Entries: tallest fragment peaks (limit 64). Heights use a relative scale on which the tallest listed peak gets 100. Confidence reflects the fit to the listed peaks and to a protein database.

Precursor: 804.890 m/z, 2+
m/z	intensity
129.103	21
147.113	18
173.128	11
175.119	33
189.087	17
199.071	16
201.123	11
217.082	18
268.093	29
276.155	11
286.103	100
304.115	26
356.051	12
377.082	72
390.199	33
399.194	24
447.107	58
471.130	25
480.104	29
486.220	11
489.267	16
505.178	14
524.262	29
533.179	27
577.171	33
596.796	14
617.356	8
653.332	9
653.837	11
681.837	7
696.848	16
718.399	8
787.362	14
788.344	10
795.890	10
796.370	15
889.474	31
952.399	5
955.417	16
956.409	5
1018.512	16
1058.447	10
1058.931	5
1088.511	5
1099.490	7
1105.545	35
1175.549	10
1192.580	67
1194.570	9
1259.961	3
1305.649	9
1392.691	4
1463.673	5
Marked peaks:
| m/z | ion |
|---|---|
| 147.113 | y1 |
| 276.155 | y2 |
| 390.199 | y3 |
| 489.267 | y4 |
| 617.356 | y5 |
| 718.399 | y6 |
| 889.474 | y8 |
| 1018.512 | y9 |
| 1105.545 | y10 |
| 1192.580 | y11 |
| 596.796 | y11(2+) |
| 1305.649 | y12 |
| 653.332 | y12(2+) |
| 1392.691 | y13 |
| 696.848 | y13(2+) |
| 217.082 | b2 |
| 304.115 | b3 |
| 129.103 | y1-H2O |
| 1088.511 | y10-NH3 |
| 1175.549 | y11-NH3 |
| 199.071 | b2-H2O |
| 286.103 | b3-H2O |
| 399.194 | b4-H2O |
| 486.220 | b5-H2O |
| 189.087 | a2 |
| 795.890 | precursor-H2O(2+) |
| 796.370 | precursor-NH3(2+) |
| 173.128 | internal-SL-CO |
| 201.123 | internal-SL |
| 653.837 | y12(2+) iso1 |
Suggested sequence: DTSLSSEGNTKVNEK
Confidence in the match: almost certain
Formula: C64H109N19O29
Monoisotopic mass: 1607.7639 Da
From protein: Transcription factor 20 (Tcf20, Q9EPQ8)
Protein positions: 617-631
Stretches of unproven order: D1-T2, G8-N9

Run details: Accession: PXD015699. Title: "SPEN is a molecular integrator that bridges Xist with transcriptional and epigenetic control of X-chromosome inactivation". The sample derives from Mus musculus. Conditions of this sample: material: nuclear extract; extract: GFP-trap immunoprecipitate. Digested with trypsin. Instrument: Q Exactive HF-X, HCD.